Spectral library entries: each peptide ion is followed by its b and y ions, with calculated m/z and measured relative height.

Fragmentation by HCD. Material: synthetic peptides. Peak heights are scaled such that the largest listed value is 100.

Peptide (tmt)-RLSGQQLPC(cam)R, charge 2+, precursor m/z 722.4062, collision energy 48
(175.119,100) = y1;
(335.150,9) = y2;
(386.271,19) = b1;
(432.202,53) = y3;
(450.267,44) = b6++;
(545.286,14) = y4;
(643.409,32) = b4;
(771.467,51) = b5;
(858.425,11) = y7;
(899.526,28) = b6;
(945.457,15) = y8;
(1058.541,12) = y9

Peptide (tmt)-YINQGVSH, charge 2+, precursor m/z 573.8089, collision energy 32
(156.077,84) = y1;
(243.109,76) = y2;
(342.177,3) = y3;
(393.234,14) = b1;
(399.199,7) = y4;
(506.318,18) = b2;
(620.361,22) = b3;
(641.300,3) = y6;
(748.419,20) = b4;
(754.384,2) = y7;
(805.441,100) = b5;
(904.509,88) = b6;
(991.541,63) = b7

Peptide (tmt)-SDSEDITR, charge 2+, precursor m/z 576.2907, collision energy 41
(175.119,62) = y1;
(276.167,7) = y2;
(317.202,6) = b1;
(389.251,55) = y3;
(432.229,27) = b2;
(504.278,12) = y4;
(519.261,9) = b3;
(648.304,18) = b4;
(720.352,28) = y6;
(763.331,100) = b5;
(835.379,4) = y7;
(876.415,8) = b6

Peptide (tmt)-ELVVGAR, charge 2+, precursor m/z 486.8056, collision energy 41
(175.119,100) = y1;
(246.156,6) = y2;
(303.178,8) = y3;
(359.213,41) = b1;
(402.246,51) = y4;
(472.297,65) = b2;
(501.314,10) = y5;
(571.365,69) = b3;
(614.398,41) = y6;
(670.434,18) = b4;
(727.455,34) = b5

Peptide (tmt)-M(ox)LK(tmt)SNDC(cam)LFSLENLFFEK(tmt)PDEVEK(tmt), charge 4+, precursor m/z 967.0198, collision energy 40
(376.276,42) = y1;
(377.206,4) = b1;
(424.277,2) = b3++;
(505.318,19) = y2;
(582.328,19) = b6++;
(604.387,15) = y3;
(651.887,23) = y7++;
(662.344,15) = b7++;
(716.408,13) = y8++;
(718.886,16) = b8++;
(733.429,32) = y4;
(761.416,6) = y15+++;
(789.943,26) = y9++;
(792.420,12) = b9++;
(835.936,12) = b10++;
(848.456,8) = y5;
(863.477,25) = y10++;
(892.478,3) = b11++;
(920.019,8) = y11++;
(945.509,100) = y6;
(956.999,7) = b12++;
(977.040,15) = y12++;
(1014.021,6) = b13++;
(1041.562,8) = y13++;
(1098.104,6) = y14++;
(1141.620,7) = y15++;
(1302.767,8) = y7;
(1351.711,4) = y18++;
(1431.810,5) = y8;
(1578.878,7) = y9

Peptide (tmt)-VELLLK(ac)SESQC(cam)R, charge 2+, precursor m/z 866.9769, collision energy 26
(175.119,22) = y1;
(329.239,84) = b1;
(335.150,16) = y2;
(458.281,100) = b2;
(463.208,11) = y3;
(484.323,7) = b6++;
(550.240,78) = y4;
(571.365,76) = b3;
(679.283,15) = y5;
(684.449,100) = b4;
(766.315,77) = y6;
(779.921,6) = b11++;
(797.533,80) = b5;
(936.420,84) = y7;
(967.639,78) = b6;
(1049.504,66) = y8;
(1054.671,23) = b7;
(1162.589,54) = y9;
(1183.714,41) = b8;
(1270.746,8) = b9;
(1275.673,56) = y10;
(1404.715,59) = y11;
(1558.835,9) = b11

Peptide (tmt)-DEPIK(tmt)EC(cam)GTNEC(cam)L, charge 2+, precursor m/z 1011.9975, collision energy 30
(292.133,16) = y2;
(345.197,61) = b1;
(421.175,2) = y3;
(474.240,65) = b2;
(535.218,2) = y4;
(571.292,4) = b3;
(585.842,18) = b6++;
(636.266,2) = y5;
(665.857,23) = b7++;
(684.377,14) = b4;
(693.287,2) = y6;
(694.368,12) = b8++;
(744.892,23) = b9++;
(775.381,5) = y11++;
(801.914,45) = b10++;
(853.318,4) = y7;
(866.435,100) = b11++;
(946.450,65) = b12++;
(982.360,3) = y8;
(1041.635,10) = b5;
(1170.677,10) = b6;
(1330.708,2) = b7;
(1339.618,13) = y9;
(1549.755,23) = y11;
(1678.798,10) = y12

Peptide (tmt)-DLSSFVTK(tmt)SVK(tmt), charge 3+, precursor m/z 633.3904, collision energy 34
(345.197,100) = b1;
(376.276,80) = y1;
(458.281,40) = b2;
(460.321,32) = y4++;
(475.344,26) = y2;
(510.845,72) = y5++;
(545.313,28) = b3;
(560.379,49) = y6++;
(562.376,71) = y3;
(668.897,81) = b8++;
(677.429,51) = y8++;
(712.414,48) = b9++;
(720.945,79) = y9++;
(761.948,44) = b10++;
(777.487,80) = y10++;
(779.414,34) = b5;
(878.482,28) = b6;
(979.530,10) = b7;
(1020.682,14) = y5

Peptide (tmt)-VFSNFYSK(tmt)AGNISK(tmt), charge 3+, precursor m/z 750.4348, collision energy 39
(329.239,99) = b1;
(376.276,100) = y1;
(463.308,59) = y2;
(476.307,37) = b2;
(563.339,23) = b3;
(576.392,44) = y3;
(588.379,14) = y7++;
(631.895,24) = y8++;
(677.382,40) = b4;
(690.435,15) = y4;
(713.427,20) = y9++;
(716.405,24) = b8++;
(747.456,48) = y5;
(751.924,11) = b9++;
(780.435,11) = b10++;
(786.961,14) = y10++;
(818.493,38) = y6;
(824.450,28) = b5;
(837.456,28) = b11++;
(843.983,9) = y11++;
(887.499,22) = y12++;
(893.998,14) = b12++;
(937.514,10) = b13++;
(961.033,39) = y13++;
(987.514,23) = b6;
(1074.546,6) = b7